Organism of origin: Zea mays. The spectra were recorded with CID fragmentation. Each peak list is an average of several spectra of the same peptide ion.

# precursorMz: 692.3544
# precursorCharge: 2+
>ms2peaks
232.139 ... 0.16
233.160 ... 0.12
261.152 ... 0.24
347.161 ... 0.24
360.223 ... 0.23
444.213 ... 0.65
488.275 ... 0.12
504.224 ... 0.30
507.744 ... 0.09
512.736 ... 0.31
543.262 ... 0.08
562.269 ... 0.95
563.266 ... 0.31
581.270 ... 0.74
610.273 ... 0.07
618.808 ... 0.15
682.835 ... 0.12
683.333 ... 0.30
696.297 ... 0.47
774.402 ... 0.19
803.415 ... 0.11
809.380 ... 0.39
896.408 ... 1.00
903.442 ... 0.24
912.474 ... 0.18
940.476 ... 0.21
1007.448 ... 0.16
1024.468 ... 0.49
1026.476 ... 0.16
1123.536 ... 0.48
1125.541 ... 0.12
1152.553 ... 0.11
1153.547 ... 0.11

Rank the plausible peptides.
FIVQSLDHPN(+0.98)GR (firm, 99%)

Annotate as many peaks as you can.
y2	232.139
a2	233.160
b2	261.152
y3	347.161
b3	360.223
y4	444.213
b4	488.275
y9-NH3++	504.224
y9++	512.736
y10++	562.269
y5	581.270
y11++	618.808
prec-H2O++	683.333
y6	696.297
b7	803.415
y7	809.380
y8	896.408
a8	912.474
b8	940.476
y9-NH3	1007.448
y9	1024.468
y10	1123.536
b10	1152.553
b10 isotope	1153.547